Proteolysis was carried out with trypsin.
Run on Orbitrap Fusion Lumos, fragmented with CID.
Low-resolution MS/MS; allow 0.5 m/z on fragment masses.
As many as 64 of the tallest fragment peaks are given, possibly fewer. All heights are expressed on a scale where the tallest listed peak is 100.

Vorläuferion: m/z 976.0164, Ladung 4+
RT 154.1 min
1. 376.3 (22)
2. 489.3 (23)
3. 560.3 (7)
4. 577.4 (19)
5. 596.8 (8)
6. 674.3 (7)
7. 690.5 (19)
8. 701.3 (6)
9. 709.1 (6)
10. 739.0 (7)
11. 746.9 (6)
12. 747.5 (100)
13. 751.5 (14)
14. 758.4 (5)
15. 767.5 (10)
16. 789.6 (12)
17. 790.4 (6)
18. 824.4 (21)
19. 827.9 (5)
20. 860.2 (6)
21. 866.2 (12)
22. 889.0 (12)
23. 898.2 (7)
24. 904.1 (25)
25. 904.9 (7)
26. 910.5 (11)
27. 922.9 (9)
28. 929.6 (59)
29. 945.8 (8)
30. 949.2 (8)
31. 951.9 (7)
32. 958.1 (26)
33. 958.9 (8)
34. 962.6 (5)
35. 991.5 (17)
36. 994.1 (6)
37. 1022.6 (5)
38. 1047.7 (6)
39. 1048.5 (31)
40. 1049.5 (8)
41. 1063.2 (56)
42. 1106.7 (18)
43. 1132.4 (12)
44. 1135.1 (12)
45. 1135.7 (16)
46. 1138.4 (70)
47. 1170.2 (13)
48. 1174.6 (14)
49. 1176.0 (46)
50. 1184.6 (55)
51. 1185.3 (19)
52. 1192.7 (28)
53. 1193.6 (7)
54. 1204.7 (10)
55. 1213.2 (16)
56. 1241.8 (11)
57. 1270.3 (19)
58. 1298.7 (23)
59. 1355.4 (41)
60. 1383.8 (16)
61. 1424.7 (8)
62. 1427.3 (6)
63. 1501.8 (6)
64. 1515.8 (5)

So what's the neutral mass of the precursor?
Multiplying (m/z − 1.00728) by 4 gives a neutral mass of 3900.036 Da.

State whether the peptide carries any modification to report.
Yes. Present: a TMT 6/10/11-plex tag on the N-terminus and a TMT 6/10/11-plex tag on K36.

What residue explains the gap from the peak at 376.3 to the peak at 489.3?
The gap comes to 113.0. The residue that fits is leucine or isoleucine (L/I), residue mass 113.1.

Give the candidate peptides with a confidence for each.
  [TMT6plex]-IQIPNDSRPENPGPLGPISGVGGGGLGSGSDDNALK[TMT6plex] - 99%

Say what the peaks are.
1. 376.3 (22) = y1
2. 489.3 (23) = y2
3. 560.3 (7) = y3
4. 577.4 (19) = b8 2+
5. 596.8 (8) = y10 2+
6. 674.3 (7) = y4
7. 690.5 (19) = b10 2+
8. 701.3 (6) = ?
9. 709.1 (6) = ?
10. 739.0 (7) = y14 2+
11. 746.9 (6) = ?
12. 747.5 (100) = b11 2+
13. 751.5 (14) = ?
14. 758.4 (5) = ?
15. 767.5 (10) = a5 or y15 2+
16. 789.6 (12) = y5
17. 790.4 (6) = y5 M+1
18. 824.4 (21) = b13 2+
19. 827.9 (5) = ?
20. 860.2 (6) = ?
21. 866.2 (12) = ?
22. 889.0 (12) = y18 2+
23. 898.2 (7) = ?
24. 904.1 (25) = ?
25. 904.9 (7) = ?
26. 910.5 (11) = b6
27. 922.9 (9) = ?
28. 929.6 (59) = b15 2+
29. 945.8 (8) = ?
30. 949.2 (8) = ?
31. 951.9 (7) = ?
32. 958.1 (26) = b16 2+
33. 958.9 (8) = ?
34. 962.6 (5) = ?
35. 991.5 (17) = y7
36. 994.1 (6) = y20 2+
37. 1022.6 (5) = y21 2+
38. 1047.7 (6) = ?
39. 1048.5 (31) = y8
40. 1049.5 (8) = y8 M+1
41. 1063.2 (56) = b18 2+
42. 1106.7 (18) = b19 2+ or y33 3+
43. 1132.4 (12) = ?
44. 1135.1 (12) = b20 2+
45. 1135.7 (16) = ?
46. 1138.4 (70) = ?
47. 1170.2 (13) = ?
48. 1174.6 (14) = y10-H2O
49. 1176.0 (46) = ?
50. 1184.6 (55) = b21 2+
51. 1185.3 (19) = ?
52. 1192.7 (28) = y10
53. 1193.6 (7) = y10 M+1
54. 1204.7 (10) = y25 2+
55. 1213.2 (16) = b22 2+
56. 1241.8 (11) = b23 2+
57. 1270.3 (19) = b24 2+
58. 1298.7 (23) = b25 2+
59. 1355.4 (41) = b26 2+
60. 1383.8 (16) = b27 2+
61. 1424.7 (8) = ?
62. 1427.3 (6) = b28 2+
63. 1501.8 (6) = ?
64. 1515.8 (5) = y15-H2O

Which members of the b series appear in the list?
b6, b8, b10, b11, b13, b15, b16, b18, b20, b21, b22, b23, b24, b25, b26, b27 and b28.

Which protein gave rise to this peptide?
WD repeat-containing protein 81 (WDR81, Q562E7), residues 1568 to 1603.